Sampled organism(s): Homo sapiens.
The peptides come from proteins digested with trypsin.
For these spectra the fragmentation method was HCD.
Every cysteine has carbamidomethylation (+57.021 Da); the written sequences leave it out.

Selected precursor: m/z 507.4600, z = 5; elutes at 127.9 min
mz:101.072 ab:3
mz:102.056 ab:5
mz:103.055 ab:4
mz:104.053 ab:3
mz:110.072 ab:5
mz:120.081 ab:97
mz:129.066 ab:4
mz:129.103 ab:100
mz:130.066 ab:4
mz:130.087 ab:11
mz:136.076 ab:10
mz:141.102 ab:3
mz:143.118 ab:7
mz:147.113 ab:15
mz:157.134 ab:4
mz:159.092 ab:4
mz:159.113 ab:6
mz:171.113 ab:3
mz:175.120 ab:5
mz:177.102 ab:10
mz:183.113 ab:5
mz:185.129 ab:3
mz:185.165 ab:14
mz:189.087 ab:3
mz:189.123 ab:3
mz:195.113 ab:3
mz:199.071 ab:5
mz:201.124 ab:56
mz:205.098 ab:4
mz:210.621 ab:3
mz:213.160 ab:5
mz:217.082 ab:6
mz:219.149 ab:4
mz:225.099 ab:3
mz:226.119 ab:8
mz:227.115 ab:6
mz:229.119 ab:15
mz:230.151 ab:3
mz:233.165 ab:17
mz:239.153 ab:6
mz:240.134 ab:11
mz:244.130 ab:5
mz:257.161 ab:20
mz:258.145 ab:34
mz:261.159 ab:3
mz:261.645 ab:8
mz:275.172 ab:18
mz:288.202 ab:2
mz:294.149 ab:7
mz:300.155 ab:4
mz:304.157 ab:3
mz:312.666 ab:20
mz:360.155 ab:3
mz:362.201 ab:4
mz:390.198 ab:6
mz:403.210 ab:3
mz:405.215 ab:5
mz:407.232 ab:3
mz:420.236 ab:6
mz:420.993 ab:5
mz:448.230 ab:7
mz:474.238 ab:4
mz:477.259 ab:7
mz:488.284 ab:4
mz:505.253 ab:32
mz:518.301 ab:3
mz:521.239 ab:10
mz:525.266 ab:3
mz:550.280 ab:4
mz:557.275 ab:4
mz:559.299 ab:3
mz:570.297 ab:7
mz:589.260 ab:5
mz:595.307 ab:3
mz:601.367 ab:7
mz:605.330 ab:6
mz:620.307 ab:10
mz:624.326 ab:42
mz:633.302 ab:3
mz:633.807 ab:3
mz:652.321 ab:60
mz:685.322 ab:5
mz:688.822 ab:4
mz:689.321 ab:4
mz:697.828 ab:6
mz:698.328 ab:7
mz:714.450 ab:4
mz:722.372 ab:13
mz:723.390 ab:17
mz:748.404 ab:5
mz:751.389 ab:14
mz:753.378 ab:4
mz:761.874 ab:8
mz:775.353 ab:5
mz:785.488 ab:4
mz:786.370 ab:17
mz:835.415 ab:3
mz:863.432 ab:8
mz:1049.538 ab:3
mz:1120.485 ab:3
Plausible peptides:
#1 SRGFGFVLFKESESVDKVMDQK | very high, 99%
Molecular formula: C113H177N29O35S
Intensity explained: 59%
From protein: Heterogeneous nuclear ribonucleoprotein D0 (HNRNPD, Q14103)
Order not fixed by the main ion series: S1-F4, S12-E13, S14-V15
Marked peaks:
- 129.103: y1-H2O
- 120.081: Imm-F
- 652.321: b6
- 624.326: a6
- 258.145: y2-NH3
- 505.253: b5
- 257.161: y2-H2O
- 275.172: y2
- 723.390: a7
- 147.113: y1
- 751.389: b7
- 130.087: y1-NH3
- 521.239: y4
- 620.307: y5
- 863.432: y7
- 761.874: y13^2+
- 698.328: y12^2+ isotope
- 477.259: a5
- 448.230: b4
- 227.115: b2-NH3
- 697.828: y12^2+
- 390.198: y3
- 420.236: a4
- 102.056: Imm-E
- 748.404: y6
- 405.215: int FKE
- 474.238: int DKVM
- 689.321: y12-H2O^2+ isotope
- 688.822: y12-H2O^2+
- 557.275: y14^3+
- 101.072: Imm-Q
- 525.266: y9^2+
- 835.415: y14^2+
- 633.807: y11^2+ isotope
- 633.302: y11^2+
- 1049.538: y9
- 104.053: Imm-M
- 518.301: int LFKE